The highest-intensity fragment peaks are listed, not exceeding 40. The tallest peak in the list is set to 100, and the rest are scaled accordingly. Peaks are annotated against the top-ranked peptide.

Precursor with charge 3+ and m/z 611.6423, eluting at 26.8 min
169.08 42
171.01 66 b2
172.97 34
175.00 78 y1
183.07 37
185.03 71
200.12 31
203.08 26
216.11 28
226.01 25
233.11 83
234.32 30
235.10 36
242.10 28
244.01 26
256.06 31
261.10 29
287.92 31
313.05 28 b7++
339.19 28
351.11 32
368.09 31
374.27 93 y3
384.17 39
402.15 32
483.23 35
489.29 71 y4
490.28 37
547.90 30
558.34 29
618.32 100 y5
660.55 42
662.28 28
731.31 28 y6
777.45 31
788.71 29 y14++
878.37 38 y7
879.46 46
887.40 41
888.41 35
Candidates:
- GLSPAQADSQFLEN(+0.98)AKR (high, 98%)
Modifications: deamidation on N14
Monoisotopic mass: 1831.9064 Da
Precursor error: -0.7 ppm
Matched intensity: 32%
Bonds covered: 9 of 16
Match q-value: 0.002
Protein match: Band 4.1-like protein 2 (EPB41L2, O43491)
Residues: 384-400
Neutral mass: 1831.905 Da

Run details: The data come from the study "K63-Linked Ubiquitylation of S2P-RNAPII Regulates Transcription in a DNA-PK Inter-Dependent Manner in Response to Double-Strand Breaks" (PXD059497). Derived from Homo sapiens. Digestion was done with trypsin. Instrument: Orbitrap Fusion Lumos (fragmentation by HCD). The fragment scans are low resolution (about ±0.5 m/z).